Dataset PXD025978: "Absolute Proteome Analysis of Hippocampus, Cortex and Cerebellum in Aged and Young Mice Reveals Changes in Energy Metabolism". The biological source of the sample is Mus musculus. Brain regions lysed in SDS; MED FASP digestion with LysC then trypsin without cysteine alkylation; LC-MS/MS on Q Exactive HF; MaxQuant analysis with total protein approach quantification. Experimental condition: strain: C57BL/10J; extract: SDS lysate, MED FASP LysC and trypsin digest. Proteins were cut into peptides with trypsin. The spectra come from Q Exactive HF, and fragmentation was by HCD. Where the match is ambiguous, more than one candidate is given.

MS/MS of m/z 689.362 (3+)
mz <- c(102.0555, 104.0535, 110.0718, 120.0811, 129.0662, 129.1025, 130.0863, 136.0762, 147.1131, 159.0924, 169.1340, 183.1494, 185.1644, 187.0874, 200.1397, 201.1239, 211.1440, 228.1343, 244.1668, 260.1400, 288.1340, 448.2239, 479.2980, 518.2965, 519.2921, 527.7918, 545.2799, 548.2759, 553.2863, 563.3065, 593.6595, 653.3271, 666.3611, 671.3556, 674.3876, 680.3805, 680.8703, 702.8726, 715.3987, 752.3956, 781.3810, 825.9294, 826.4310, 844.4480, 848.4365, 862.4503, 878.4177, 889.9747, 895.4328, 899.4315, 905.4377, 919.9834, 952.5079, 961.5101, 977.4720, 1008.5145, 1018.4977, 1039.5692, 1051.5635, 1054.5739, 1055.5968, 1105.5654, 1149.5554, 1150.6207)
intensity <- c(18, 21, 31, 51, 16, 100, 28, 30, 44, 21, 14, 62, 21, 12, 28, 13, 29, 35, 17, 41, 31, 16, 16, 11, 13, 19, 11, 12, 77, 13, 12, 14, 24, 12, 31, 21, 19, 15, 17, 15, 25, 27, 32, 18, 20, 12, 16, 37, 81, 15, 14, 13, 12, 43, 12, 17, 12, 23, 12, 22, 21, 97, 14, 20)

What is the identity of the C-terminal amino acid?
Lysine, K.

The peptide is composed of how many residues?
A total of 17 residues.

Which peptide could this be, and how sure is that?
TWKFVEGLPINDFSREK
ID confidence: near certain, 99%

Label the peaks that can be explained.
y(1) at 147.1131; y(4) at 519.2921; y(5) at 666.3611; y(6) at 781.3810; y(7) at 895.4328; y(7)^2 at 448.2239; y(8) at 1008.5145; y(9) at 1105.5654; y(9)^2 at 553.2863; y(12)^2 at 702.8726; y(13)^2 at 752.3956; y(14)^2 at 825.9294; y(15)^2 at 889.9747; b(2) at 288.1340; b(4) at 563.3065; b(7) at 848.4365; b(8) at 961.5101; y(1)-18 at 129.1025; y(1)-17 at 130.0863; y(7)-17 at 878.4177; b(4)-18 at 545.2799; a(2) at 260.1400; internal-LP-28 at 183.1494; internal-IN-28 at 200.1397; internal-LP at 211.1440; internal-IN at 228.1343; imm. E at 102.0555; imm. F at 120.0811; imm. W at 159.0924; y(14)^2 isotope at 826.4310

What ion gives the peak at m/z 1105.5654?
The peak at m/z 1105.5654 belongs to y(9), i.e. the last 9 residues (PINDFSREK), charge 1+.